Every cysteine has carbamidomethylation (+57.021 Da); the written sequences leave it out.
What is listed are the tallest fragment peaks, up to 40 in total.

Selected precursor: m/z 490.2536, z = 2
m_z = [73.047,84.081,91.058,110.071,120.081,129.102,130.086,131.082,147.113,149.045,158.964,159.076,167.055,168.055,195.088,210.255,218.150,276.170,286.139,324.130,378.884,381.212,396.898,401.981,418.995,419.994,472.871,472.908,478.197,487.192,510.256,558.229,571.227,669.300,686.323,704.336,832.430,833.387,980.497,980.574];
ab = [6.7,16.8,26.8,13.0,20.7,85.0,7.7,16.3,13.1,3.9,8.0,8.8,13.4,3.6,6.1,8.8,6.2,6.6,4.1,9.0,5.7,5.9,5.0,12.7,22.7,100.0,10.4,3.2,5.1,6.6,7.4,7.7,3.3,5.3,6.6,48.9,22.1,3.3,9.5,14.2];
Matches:
1. FKGHEYAK - 99%
Elemental formula: C46H66N12O12
Calculated monoisotopic mass: 978.4923 Da
Error: +0.3 ppm
Cleavages seen: 6 of 7
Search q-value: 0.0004
Protein's organism: Nitrososphaera viennensis
Stretches of unproven order: G3-H4
Peak annotations: {"147.113": "y1", "218.150": "y2", "381.212": "y3", "510.256": "y4", "704.336": "y6", "832.430": "y7", "276.170": "b2", "833.387": "b7", "129.102": "y1-H2O", "130.086": "y1-NH3", "686.323": "y6-H2O", "324.130": "internal GHE", "487.192": "internal GHEY", "84.081": "Imm-K-NH3", "110.071": "Imm-H", "120.081": "Imm-F"}

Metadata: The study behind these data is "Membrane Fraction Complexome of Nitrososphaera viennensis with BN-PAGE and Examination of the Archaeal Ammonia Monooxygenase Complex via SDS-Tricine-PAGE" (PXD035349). The origin of the sample is Nitrososphaera viennensis EN76. Proteolysis was carried out with trypsin. For these measurements the instrument was Q Exactive HF. Fragment m/z values are singly charged equivalents where a charge could be assigned, and as recorded otherwise.